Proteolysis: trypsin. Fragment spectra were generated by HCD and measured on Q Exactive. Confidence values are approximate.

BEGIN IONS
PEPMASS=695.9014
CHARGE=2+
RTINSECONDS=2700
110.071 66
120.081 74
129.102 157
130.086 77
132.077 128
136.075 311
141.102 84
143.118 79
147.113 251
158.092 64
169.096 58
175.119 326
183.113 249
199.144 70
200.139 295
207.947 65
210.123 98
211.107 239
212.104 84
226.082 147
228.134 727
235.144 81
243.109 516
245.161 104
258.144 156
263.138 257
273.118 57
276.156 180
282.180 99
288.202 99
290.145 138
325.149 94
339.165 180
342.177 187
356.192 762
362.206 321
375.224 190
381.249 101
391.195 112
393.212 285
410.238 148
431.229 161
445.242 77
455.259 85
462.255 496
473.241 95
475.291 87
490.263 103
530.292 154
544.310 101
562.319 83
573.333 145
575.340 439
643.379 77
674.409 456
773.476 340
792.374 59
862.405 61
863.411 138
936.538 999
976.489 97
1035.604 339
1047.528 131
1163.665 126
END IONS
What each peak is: y1 (147.11), y2 (276.16), y3 (375.22), y4 (462.26), y5 (575.34), y6 (674.41), y7 (773.48), y8 (936.54), y9 (1035.60), y10 (1163.67), b2 (228.13), b3 (356.19), b4 (455.26), y1-H2O (129.10), y1-NH3 (130.09), y2-H2O (258.14), y10-H2O 2+ (573.33), b2-H2O (210.12), b2-NH3 (211.11), b3-NH3 (339.17), a2 (200.14), internal-VV (199.14), internal-VY-CO (235.14), internal-NQ (243.11), internal-VY (263.14), internal-NQV (342.18), internal-VYV (362.21), internal-QVY (391.20), internal-YVVL (475.29), internal-QVYV (490.26), immonium Y (136.08)
Best hit: INQVYVVLSVEK
Estimated probability: 99%
Also possible: n/a
Mods: none | Formula: C64H107N15O19 | Calculated monoisotopic mass: 1389.7868 Da | Mass error: +1.1 ppm | Measured neutral mass: 1389.788 Da